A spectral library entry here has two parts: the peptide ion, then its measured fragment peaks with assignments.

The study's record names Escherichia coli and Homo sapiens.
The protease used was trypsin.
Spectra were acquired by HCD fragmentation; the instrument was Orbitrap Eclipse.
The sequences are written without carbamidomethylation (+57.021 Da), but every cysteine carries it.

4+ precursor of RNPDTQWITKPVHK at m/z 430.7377
1009.600 (rel. int. 0.076)
1008.598 (rel. int. 0.048) y8
988.505 (rel. int. 0.172)
970.496 (rel. int. 0.051)
859.463 (rel. int. 0.612)
823.523 (rel. int. 0.089)
822.519 (rel. int. 0.066) y7
788.426 (rel. int. 0.260)
731.369 (rel. int. 0.073)
730.446 (rel. int. 0.146)
717.451 (rel. int. 0.130)
712.337 (rel. int. 0.067) b6
709.436 (rel. int. 0.210) y6
694.327 (rel. int. 0.069) b6-18
659.384 (rel. int. 0.472)
643.414 (rel. int. 0.084)
630.419 (rel. int. 0.077)
620.366 (rel. int. 0.047)
611.808 (rel. int. 0.080)
608.388 (rel. int. 0.072) y5
601.306 (rel. int. 0.048)
584.282 (rel. int. 0.080) b5
576.289 (rel. int. 0.254)
566.269 (rel. int. 0.076) b5-18
563.331 (rel. int. 0.065)
560.823 (rel. int. 0.066)
560.326 (rel. int. 0.065)
559.382 (rel. int. 0.130)
546.300 (rel. int. 0.627)
531.289 (rel. int. 0.068)
530.330 (rel. int. 0.117)
505.306 (rel. int. 0.075)
494.757 (rel. int. 0.183)
493.194 (rel. int. 0.062)
489.278 (rel. int. 0.103)
485.752 (rel. int. 0.211)
483.232 (rel. int. 0.319) b4
480.293 (rel. int. 0.418) y4
462.283 (rel. int. 0.113) y4-18
422.249 (rel. int. 0.057)
418.203 (rel. int. 0.081)
412.264 (rel. int. 0.056)
411.764 (rel. int. 0.049) y7^2
394.717 (rel. int. 0.056)
385.712 (rel. int. 0.116)
374.251 (rel. int. 0.450)
364.151 (rel. int. 0.145)
361.027 (rel. int. 0.051)
352.198 (rel. int. 0.064)
350.224 (rel. int. 0.163)
334.188 (rel. int. 0.105) internal PVH
331.234 (rel. int. 0.068)
330.196 (rel. int. 0.124)
330.130 (rel. int. 0.078)
312.119 (rel. int. 0.053)
293.113 (rel. int. 0.328)
292.151 (rel. int. 0.097)
284.172 (rel. int. 0.223) y2
272.176 (rel. int. 0.186)
271.152 (rel. int. 1.000) b2
266.161 (rel. int. 0.151) y2-18
265.118 (rel. int. 0.330)
260.197 (rel. int. 0.075)
255.149 (rel. int. 0.064)
254.125 (rel. int. 0.135) b2-17
246.156 (rel. int. 0.103)
243.156 (rel. int. 0.123) a2
235.108 (rel. int. 0.072)
230.150 (rel. int. 0.099)
230.114 (rel. int. 0.118)
226.130 (rel. int. 0.079)
215.139 (rel. int. 0.063)
213.087 (rel. int. 0.087)
212.103 (rel. int. 0.058)
210.603 (rel. int. 0.045)
207.113 (rel. int. 0.183)
201.087 (rel. int. 0.139)
197.128 (rel. int. 0.057)
195.076 (rel. int. 0.054)
191.085 (rel. int. 0.053)
187.144 (rel. int. 0.073)
183.076 (rel. int. 0.053)
175.119 (rel. int. 0.084)
173.128 (rel. int. 0.059)
173.092 (rel. int. 0.103)
169.134 (rel. int. 0.055)
162.095 (rel. int. 0.050)
159.092 (rel. int. 0.329) imm. W
156.077 (rel. int. 0.060)
147.113 (rel. int. 0.199) y1
143.081 (rel. int. 0.147)
140.107 (rel. int. 0.050)
136.076 (rel. int. 0.709)
130.086 (rel. int. 0.135) y1-17
130.065 (rel. int. 0.069)
129.102 (rel. int. 0.486) y1-18
119.081 (rel. int. 0.051)
115.087 (rel. int. 0.271)
110.071 (rel. int. 0.189) imm. H
104.053 (rel. int. 0.050)
Assignment confidence: 99%

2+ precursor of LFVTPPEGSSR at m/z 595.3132
1113.497 (rel. int. 0.045)
990.526 (rel. int. 0.138)
989.519 (rel. int. 0.101)
974.441 (rel. int. 0.105)
961.407 (rel. int. 0.035)
931.495 (rel. int. 0.080)
929.468 (rel. int. 0.390) y9
922.462 (rel. int. 0.061)
901.548 (rel. int. 0.057)
891.461 (rel. int. 0.140)
888.471 (rel. int. 0.034)
874.432 (rel. int. 0.033)
845.399 (rel. int. 0.060)
830.400 (rel. int. 0.475) y8
826.891 (rel. int. 0.032)
819.458 (rel. int. 0.034)
817.432 (rel. int. 0.047)
811.400 (rel. int. 0.213)
809.378 (rel. int. 0.071)
798.896 (rel. int. 0.042)
786.372 (rel. int. 0.090)
773.361 (rel. int. 0.040)
760.419 (rel. int. 0.146)
753.886 (rel. int. 0.245)
746.368 (rel. int. 0.035)
745.373 (rel. int. 0.033)
733.863 (rel. int. 0.037)
729.353 (rel. int. 1.000) y7
719.405 (rel. int. 0.091)
716.359 (rel. int. 0.040)
712.330 (rel. int. 0.042) y7-17
699.313 (rel. int. 0.035)
688.380 (rel. int. 0.041)
672.353 (rel. int. 0.060)
632.371 (rel. int. 0.058)
632.300 (rel. int. 0.201) y6
619.343 (rel. int. 0.032)
608.326 (rel. int. 0.056)
603.275 (rel. int. 0.045)
585.805 (rel. int. 0.161)
559.339 (rel. int. 0.043)
558.335 (rel. int. 0.034)
532.932 (rel. int. 0.034)
509.782 (rel. int. 0.066)
488.247 (rel. int. 0.231)
462.268 (rel. int. 0.086)
461.276 (rel. int. 0.077) b4
456.232 (rel. int. 0.035) y9-18^2
416.261 (rel. int. 0.037)
415.704 (rel. int. 0.040) y8^2
406.205 (rel. int. 0.077) y4
387.199 (rel. int. 0.111)
374.240 (rel. int. 0.032)
365.180 (rel. int. 0.638) y7^2
360.228 (rel. int. 0.121) b3
357.068 (rel. int. 0.074)
355.070 (rel. int. 0.043)
348.192 (rel. int. 0.049) internal FVT
345.214 (rel. int. 0.054)
316.654 (rel. int. 0.058) y6^2
288.203 (rel. int. 0.043)
282.181 (rel. int. 0.078)
279.098 (rel. int. 0.049)
268.166 (rel. int. 0.076)
261.160 (rel. int. 0.597) b2
258.109 (rel. int. 0.032)
251.103 (rel. int. 0.058)
233.165 (rel. int. 0.455) a2
233.092 (rel. int. 0.040)
229.118 (rel. int. 0.050)
228.134 (rel. int. 0.057)
227.103 (rel. int. 0.034) internal PE
215.139 (rel. int. 0.135)
213.160 (rel. int. 0.048)
213.087 (rel. int. 0.038)
203.066 (rel. int. 0.035)
201.123 (rel. int. 0.325) internal VT
199.108 (rel. int. 0.044) internal TP
187.144 (rel. int. 0.269)
185.165 (rel. int. 0.054)
183.113 (rel. int. 0.083) internal VT-18
181.546 (rel. int. 0.032)
175.119 (rel. int. 0.202) y1
175.090 (rel. int. 0.039)
175.071 (rel. int. 0.055) internal SS
173.128 (rel. int. 0.197) internal VT-28
171.113 (rel. int. 0.036) internal TP-28
169.097 (rel. int. 0.091)
147.113 (rel. int. 0.088)
141.102 (rel. int. 0.047)
140.107 (rel. int. 0.110)
136.076 (rel. int. 0.234)
130.086 (rel. int. 0.050)
129.102 (rel. int. 0.311)
120.081 (rel. int. 0.182) imm. F
110.071 (rel. int. 0.112)
104.053 (rel. int. 0.043)
102.055 (rel. int. 0.049) imm. E
101.071 (rel. int. 0.036)
86.096 (rel. int. 0.174) imm. L/I
Assignment confidence: 99%

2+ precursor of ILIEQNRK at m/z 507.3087
900.527 (rel. int. 0.152) y7
886.499 (rel. int. 0.033)
885.508 (rel. int. 0.035)
875.395 (rel. int. 0.058)
868.463 (rel. int. 0.035)
842.425 (rel. int. 0.175)
840.471 (rel. int. 0.089)
828.456 (rel. int. 0.055)
787.442 (rel. int. 0.819) y6
786.409 (rel. int. 0.098)
785.388 (rel. int. 0.046)
773.361 (rel. int. 0.100)
770.440 (rel. int. 0.500)
769.437 (rel. int. 0.038) y6-18
752.430 (rel. int. 0.040)
742.381 (rel. int. 0.075)
741.377 (rel. int. 0.047)
736.382 (rel. int. 0.040)
715.373 (rel. int. 0.035)
700.377 (rel. int. 0.156)
698.350 (rel. int. 0.043)
682.369 (rel. int. 0.046)
674.359 (rel. int. 0.453) y5
659.348 (rel. int. 0.122)
658.379 (rel. int. 0.094)
658.326 (rel. int. 0.043)
657.335 (rel. int. 0.037) y5-17
640.355 (rel. int. 0.036)
632.805 (rel. int. 0.037)
601.305 (rel. int. 0.034)
587.316 (rel. int. 0.139)
586.333 (rel. int. 0.033)
585.287 (rel. int. 0.092)
546.264 (rel. int. 0.064)
545.315 (rel. int. 0.175) y4
528.294 (rel. int. 0.036) y4-17
499.289 (rel. int. 0.089)
498.790 (rel. int. 0.086)
469.313 (rel. int. 0.052)
457.756 (rel. int. 0.051)
451.234 (rel. int. 0.038)
450.767 (rel. int. 0.258) y7^2
437.227 (rel. int. 0.047)
429.686 (rel. int. 0.041)
417.257 (rel. int. 0.048) y3
410.237 (rel. int. 0.037)
401.713 (rel. int. 0.050)
394.225 (rel. int. 0.324) y6^2
368.692 (rel. int. 0.038)
357.213 (rel. int. 0.037)
341.218 (rel. int. 0.034)
337.683 (rel. int. 0.072) y5^2
322.187 (rel. int. 0.068)
315.202 (rel. int. 0.088)
303.216 (rel. int. 0.034) y2
297.192 (rel. int. 0.038)
280.648 (rel. int. 0.048)
272.172 (rel. int. 0.120)
262.085 (rel. int. 0.038)
258.145 (rel. int. 0.072)
252.110 (rel. int. 0.038)
249.124 (rel. int. 0.052)
244.166 (rel. int. 0.723)
243.134 (rel. int. 0.034)
242.150 (rel. int. 0.047)
240.134 (rel. int. 0.041)
227.175 (rel. int. 0.414) b2
226.155 (rel. int. 0.183)
226.118 (rel. int. 0.038)
218.150 (rel. int. 0.033)
215.139 (rel. int. 0.064)
209.140 (rel. int. 0.039)
209.103 (rel. int. 0.035)
199.180 (rel. int. 0.623) a2
199.107 (rel. int. 0.049)
187.108 (rel. int. 0.054)
185.165 (rel. int. 0.057)
181.548 (rel. int. 0.169)
175.119 (rel. int. 0.279)
171.112 (rel. int. 0.062)
159.113 (rel. int. 0.088)
147.113 (rel. int. 0.353) y1
143.118 (rel. int. 0.258)
140.107 (rel. int. 0.212)
136.076 (rel. int. 0.193)
130.098 (rel. int. 0.046)
130.086 (rel. int. 0.177) y1-17
129.102 (rel. int. 1.000) y1-18
120.081 (rel. int. 0.079)
115.087 (rel. int. 0.038)
112.087 (rel. int. 0.070) imm. R-17
112.076 (rel. int. 0.047)
110.071 (rel. int. 0.501)
102.055 (rel. int. 0.070) imm. E
101.107 (rel. int. 0.063) imm. K
101.071 (rel. int. 0.099) imm. Q
87.492 (rel. int. 0.033)
86.096 (rel. int. 0.843) imm. L/I
84.081 (rel. int. 0.606) imm. K-17
84.044 (rel. int. 0.071) imm. E-18
Assignment confidence: 99%